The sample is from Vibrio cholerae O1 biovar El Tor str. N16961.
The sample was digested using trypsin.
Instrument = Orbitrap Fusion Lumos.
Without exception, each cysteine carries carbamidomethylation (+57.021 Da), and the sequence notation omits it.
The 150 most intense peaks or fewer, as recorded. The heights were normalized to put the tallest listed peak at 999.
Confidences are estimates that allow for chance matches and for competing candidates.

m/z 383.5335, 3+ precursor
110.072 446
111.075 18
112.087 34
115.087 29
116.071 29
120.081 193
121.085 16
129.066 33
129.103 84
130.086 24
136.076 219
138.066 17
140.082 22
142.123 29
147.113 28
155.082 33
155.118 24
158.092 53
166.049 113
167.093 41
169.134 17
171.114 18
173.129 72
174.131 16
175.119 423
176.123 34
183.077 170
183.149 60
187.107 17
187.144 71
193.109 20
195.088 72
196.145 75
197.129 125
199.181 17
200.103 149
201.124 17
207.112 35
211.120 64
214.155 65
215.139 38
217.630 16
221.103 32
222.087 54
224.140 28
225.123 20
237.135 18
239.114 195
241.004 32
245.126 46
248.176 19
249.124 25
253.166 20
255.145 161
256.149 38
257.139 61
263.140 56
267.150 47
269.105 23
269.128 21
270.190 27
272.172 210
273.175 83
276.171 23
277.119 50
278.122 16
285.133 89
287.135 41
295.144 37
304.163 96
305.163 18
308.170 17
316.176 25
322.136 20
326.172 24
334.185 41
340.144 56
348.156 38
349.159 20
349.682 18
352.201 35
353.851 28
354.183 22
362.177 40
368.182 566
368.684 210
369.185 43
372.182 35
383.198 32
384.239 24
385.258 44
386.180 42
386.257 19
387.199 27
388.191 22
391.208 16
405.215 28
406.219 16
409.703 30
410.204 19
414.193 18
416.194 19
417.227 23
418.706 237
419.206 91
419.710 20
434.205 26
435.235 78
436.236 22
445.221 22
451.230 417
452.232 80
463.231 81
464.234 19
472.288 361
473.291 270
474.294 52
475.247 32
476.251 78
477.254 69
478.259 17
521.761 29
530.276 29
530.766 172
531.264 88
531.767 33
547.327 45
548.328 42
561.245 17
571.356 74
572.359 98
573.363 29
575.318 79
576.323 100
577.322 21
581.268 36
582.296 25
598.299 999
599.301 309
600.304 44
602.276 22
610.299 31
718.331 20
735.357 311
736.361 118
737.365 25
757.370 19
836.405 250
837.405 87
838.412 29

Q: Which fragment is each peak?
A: y4 = 598.299; y5^2+ = 368.182; immonium H = 110.072; y1 = 175.119; y3 = 451.230; y5 = 735.357; y4 M+1 = 599.301; y6 = 836.405; y6^2+ = 418.706; y5^2+ M+1 = 368.684; internal-TH = 239.114; immonium F = 120.081; y8-NH3^2+ = 530.766; b2-NH3 = 183.077; b2 = 200.103; internal-IT-H2O = 197.129; y5 M+1 = 736.361; y2 = 304.163; y6^2+ M+1 = 419.206; internal-HF = 285.133; y8-NH3^2+ M+1 = 531.264; y6 M+1 = 837.405; y3 M+1 = 452.232; internal-IT-CO = 187.144; internal-TH-CO = 211.120; internal-HF-CO = 257.139; y1-NH3 = 158.092; internal-FE = 277.119; internal-FF-CO = 267.150; y4 M+2 = 600.304; y5^2+ M+2 = 369.185; internal-THF = 386.180; y2-NH3 = 287.135; internal-ITH-H2O = 334.185; internal-IT = 215.139; internal-FF = 295.144; y4-NH3 = 581.268; internal-ITH = 352.201; immonium R-NH3 = 112.087; y1 M+1 = 176.123; y8-NH3^2+ M+2 = 531.767; internal-TH-H2O = 221.103; y7^2+ = 475.247; y6-H2O^2+ = 409.703; y6 M+2 = 838.412; y8-H2O^2+ = 530.276; y3-NH3 = 434.205; y5 M+2 = 737.365; internal-FE-CO = 249.124; y5-NH3 = 718.331; y6^2+ M+2 = 419.710; y6-H2O^2+ M+1 = 410.204; y2 M+1 = 305.163; b6^2+ = 349.682; immonium H M+1 = 111.075; internal-HFFE = 561.245; internal-FE M+1 = 278.122; immonium F M+1 = 121.085

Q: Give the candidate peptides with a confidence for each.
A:
  AQITHFFER (0.99)
Probable second peptide in the scan: KFEAVVSIPR (3+), giving y2 = 272.172; b2 = 276.171; y3 = 385.258; b3 = 405.215; y4 = 472.288; b4 = 476.251; y5 = 571.356; b5 = 575.318